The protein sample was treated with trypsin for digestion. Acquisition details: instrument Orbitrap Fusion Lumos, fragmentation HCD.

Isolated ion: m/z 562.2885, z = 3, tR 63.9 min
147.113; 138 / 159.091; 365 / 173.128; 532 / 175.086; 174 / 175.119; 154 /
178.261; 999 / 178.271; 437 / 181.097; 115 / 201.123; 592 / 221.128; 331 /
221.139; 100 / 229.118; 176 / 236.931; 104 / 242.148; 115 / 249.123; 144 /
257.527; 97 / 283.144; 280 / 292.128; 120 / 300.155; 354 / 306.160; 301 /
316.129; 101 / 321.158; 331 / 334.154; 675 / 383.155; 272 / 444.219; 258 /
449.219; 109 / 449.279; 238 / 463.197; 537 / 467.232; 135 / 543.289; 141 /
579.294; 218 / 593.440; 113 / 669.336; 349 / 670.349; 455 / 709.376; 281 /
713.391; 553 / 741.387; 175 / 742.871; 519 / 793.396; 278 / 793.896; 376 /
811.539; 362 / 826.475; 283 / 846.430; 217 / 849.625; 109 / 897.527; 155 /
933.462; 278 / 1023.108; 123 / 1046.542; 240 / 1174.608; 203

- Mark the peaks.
  y_1 +K at 147.113 | y_2 +C(pam) at 321.158 | y_3 +Q at 449.219 | y_5 +FL at 709.376 | y_6 +H at 846.430 | y_7 +S at 933.462 | y_7++ at 467.232 | y_8 +L at 1046.542 | y_9 +Q at 1174.608 | y_10++ +Y at 669.336 | y_11++ +F at 742.871 | y_12++ +T at 793.396 | b_2 +VT at 201.123 | y_9-NH3++ at 579.294 | a_2 at 173.128 | y_12++ M+1 at 793.896

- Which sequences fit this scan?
  VTFYQLSHFLQC(pam)K
How sure: 90%

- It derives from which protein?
  Calcium-transporting ATPase (ATP2A2, A0A2I3LTI8, Papio anubis), residues 862 to 874.

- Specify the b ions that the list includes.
  b2.